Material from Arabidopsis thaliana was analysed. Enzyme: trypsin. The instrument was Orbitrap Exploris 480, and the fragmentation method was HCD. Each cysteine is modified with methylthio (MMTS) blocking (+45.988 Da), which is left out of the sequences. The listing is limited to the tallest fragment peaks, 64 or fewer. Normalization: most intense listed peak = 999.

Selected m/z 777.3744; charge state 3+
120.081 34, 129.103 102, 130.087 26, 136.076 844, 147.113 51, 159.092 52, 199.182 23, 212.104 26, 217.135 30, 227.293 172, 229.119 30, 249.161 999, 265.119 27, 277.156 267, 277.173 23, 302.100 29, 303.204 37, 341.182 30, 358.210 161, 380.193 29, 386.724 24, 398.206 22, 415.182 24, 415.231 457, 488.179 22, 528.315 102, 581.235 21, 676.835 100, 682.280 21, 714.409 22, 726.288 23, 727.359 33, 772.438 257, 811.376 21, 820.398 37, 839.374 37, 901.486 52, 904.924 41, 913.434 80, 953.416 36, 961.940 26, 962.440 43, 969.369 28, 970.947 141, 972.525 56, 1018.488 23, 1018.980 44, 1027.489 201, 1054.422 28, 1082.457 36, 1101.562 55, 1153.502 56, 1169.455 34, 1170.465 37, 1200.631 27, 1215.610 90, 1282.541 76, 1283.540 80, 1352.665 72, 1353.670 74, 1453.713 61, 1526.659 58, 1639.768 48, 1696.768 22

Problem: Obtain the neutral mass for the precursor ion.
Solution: 2329.101 Da [(m/z − 1.00728) × 3].

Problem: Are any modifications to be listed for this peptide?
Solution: No modifications to list.

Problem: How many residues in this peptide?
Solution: Number of residues: 20.

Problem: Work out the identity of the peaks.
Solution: 147.113 [y(1)], 358.210 [y(3)], 415.231 [y(4)], 528.315 [y(5)], 772.438 [y(7)], 386.724 [y(7)^2], 901.486 [y(8)], 972.525 [y(9)], 1101.562 [y(10)], 1215.610 [y(11)], 1352.665 [y(12)], 676.835 [y(12)^2], 1453.713 [y(13)], 727.359 [y(13)^2], 820.398 [y(14)^2], 913.434 [y(16)^2], 970.947 [y(17)^2], 1027.489 [y(18)^2], 277.156 [b(2)], 129.103 [y(1)-H2O], 130.087 [y(1)-NH3], 341.182 [y(3)-NH3], 398.206 [y(4)-NH3], 904.924 [y(16)-NH3^2], 961.940 [y(17)-H2O^2], 962.440 [y(17)-NH3^2], 1018.488 [y(18)-H2O^2], 1018.980 [y(18)-NH3^2], 249.161 [a(2)], 212.104 [int(PN)], 229.119 [int(ID)], 302.100 [int(DGE)], 415.182 [int(IDGE)], 488.179 [int(DGEW)], 120.081 [F immonium], 136.076 [Y immonium], 159.092 [W immonium], 1353.670 [y(12) M+1]

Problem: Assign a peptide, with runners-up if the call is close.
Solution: YIIDGEWTHNEAEPFIGPNK - near certain

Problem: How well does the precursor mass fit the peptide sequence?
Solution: Taking 777.3744 as the calculated m/z, the error equals -0.1 ppm.

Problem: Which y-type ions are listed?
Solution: y1, y3, y4, y5, y7, y8, y9, y10, y11, y12, y13, y14, y16, y17 and y18.